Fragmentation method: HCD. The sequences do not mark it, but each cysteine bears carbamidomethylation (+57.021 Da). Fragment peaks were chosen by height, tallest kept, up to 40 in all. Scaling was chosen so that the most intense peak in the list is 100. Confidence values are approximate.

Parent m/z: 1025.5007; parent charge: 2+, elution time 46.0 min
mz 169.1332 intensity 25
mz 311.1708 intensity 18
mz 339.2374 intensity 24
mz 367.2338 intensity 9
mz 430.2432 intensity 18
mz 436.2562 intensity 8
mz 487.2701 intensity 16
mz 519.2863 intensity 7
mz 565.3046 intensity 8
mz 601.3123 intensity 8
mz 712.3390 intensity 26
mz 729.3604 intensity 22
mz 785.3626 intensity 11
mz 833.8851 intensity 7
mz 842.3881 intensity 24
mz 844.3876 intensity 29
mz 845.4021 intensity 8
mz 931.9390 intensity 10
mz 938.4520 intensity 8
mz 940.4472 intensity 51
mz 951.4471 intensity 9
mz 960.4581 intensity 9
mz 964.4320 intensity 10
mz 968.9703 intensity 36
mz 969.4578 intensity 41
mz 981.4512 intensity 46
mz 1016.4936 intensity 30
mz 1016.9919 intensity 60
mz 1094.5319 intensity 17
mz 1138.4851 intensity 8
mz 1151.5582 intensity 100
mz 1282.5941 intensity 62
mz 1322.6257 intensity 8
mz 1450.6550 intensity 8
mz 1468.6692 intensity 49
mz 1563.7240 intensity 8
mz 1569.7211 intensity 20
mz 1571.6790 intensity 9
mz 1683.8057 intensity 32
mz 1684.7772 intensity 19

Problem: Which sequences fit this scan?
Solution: IGPVNTWMGLHDQNGPWK
Estimated confidence: 99%
Also possible: none

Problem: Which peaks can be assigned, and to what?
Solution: 311.1708 is int. PVN | 339.2374 is a4 | 367.2338 is b4 | 430.2432 is y3 | 487.2701 is y4 | 565.3046 is b6-NH3 | 601.3123 is y5 | 712.3390 is y6-NH3 | 729.3604 is y6 | 785.3626 is y13^2 | 833.8851 is y14-NH3^2 | 842.3881 is y14^2 | 844.3876 is y7 | 931.9390 is y16-NH3^2 | 938.4520 is b9-H2O | 940.4472 is y16^2 | 960.4581 is y17-NH3^2 | 964.4320 is y8-NH3 | 968.9703 is y17^2 | 981.4512 is y8 | 1016.4936 is precursor-H2O^2 | 1016.9919 is precursor-NH3^2 | 1094.5319 is y9 | 1151.5582 is y10 | 1282.5941 is y11 | 1450.6550 is y12-H2O | 1468.6692 is y12 | 1563.7240 is b14 | 1569.7211 is y13

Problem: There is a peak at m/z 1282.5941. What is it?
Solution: The identity of the m/z 1282.5941 peak is y11: the last 11 residues (MGLHDQNGPWK), charge 1+.

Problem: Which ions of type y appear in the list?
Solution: y3, y4, y5, y6, y7, y8, y9, y10, y11, y12, y13, y14, y16 and y17.

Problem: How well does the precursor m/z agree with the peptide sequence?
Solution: The m/z should be 1025.5018 in theory, so the error is -1.1 ppm.